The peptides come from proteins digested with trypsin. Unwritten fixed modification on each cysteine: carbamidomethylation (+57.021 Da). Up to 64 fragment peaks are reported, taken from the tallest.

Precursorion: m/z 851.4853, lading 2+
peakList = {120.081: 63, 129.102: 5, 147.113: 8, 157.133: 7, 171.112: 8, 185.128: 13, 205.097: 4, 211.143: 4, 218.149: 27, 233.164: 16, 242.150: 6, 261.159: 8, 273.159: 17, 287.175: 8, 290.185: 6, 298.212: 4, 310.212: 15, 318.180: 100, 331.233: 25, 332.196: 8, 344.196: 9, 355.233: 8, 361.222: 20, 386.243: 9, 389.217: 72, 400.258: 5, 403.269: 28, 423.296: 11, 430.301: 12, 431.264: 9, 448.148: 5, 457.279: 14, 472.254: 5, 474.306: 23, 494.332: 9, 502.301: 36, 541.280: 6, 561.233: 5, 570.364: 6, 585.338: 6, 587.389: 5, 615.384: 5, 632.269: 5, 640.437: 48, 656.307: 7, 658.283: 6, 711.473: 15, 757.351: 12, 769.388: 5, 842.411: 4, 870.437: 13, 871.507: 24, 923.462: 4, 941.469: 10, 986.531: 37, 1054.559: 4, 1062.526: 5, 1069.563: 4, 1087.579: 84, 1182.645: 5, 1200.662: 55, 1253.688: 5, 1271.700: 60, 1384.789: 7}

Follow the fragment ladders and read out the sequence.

Neutral precursor mass: 1700.956 Da, from m/z 851.4853 at charge 2+.

The y ladder begins at 19.018 (water plus a proton) and is read from the C-terminus:
y1 147.113: +128.095 = K
y2 218.149: +71.036 = A
y3 331.233: +113.084 = L/I
y4 430.301: +99.068 = V
y6 640.437: +210.136 = a gap that fits L/I + P (order open)
y7 711.473: +71.036 = A
y8 871.507: +160.034 = C(+57.02)
y9 986.531: +115.024 = D
y10 1087.579: +101.048 = T
y11 1200.662: +113.083 = L/I
y12 1271.700: +71.038 = A
y13 1384.789: +113.089 = L/I
Remaining mass between the last y ion and MH+: 317.17 = an open gap

b series, N-terminal end first, starting from the mass of a proton (1.007):
b2 171.112: +170.105 = a gap that fits A + V, or G + L/I (order open)
b3 318.180: +147.068 = F
b4 431.264: +113.084 = L/I
b5 502.301: +71.037 = A
b6 615.384: +113.083 = L/I
b 1062.526: +447.142 = an open gap

Sequence with mass gaps: [170.105]FLALTDCA[210.136]VLAK. I and L are not distinguished.

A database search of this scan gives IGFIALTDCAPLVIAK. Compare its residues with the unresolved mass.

170.105 Da is IG, whose residues add up to 170.106.
210.136 Da is PL, whose residues add up to 210.137.
Calculated mass 1700.954 Da; observed 1700.956 Da.

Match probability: 99%
Fragment ions: b3 318.18; y10 1087.58; int GFIA 389.22; immonium F 120.08; y12 1271.70; y11 1200.66; y6 640.44; y9 986.53; b5 502.30; a4 403.27; y2 218.15; y3 331.23; y8 871.51; a5 474.31; int FI-CO 233.16; int PLV 310.21; y7 711.47; int IA 185.13; y4 430.30; int PLVI 423.30; b4 431.26; int PLVIA 494.33; int FIA 332.20; b2 171.11; int FI 261.16; y1 147.11; y13 1384.79; int IA-CO 157.13; a3 290.19; a6 587.39; y12-H2O 1253.69; y11-H2O 1182.65; b6 615.38; y1-H2O 129.10; b10 1062.53; int TDCA 448.15; int GF 205.10; y10-H2O 1069.56; int PL 211.14; int IAL 298.21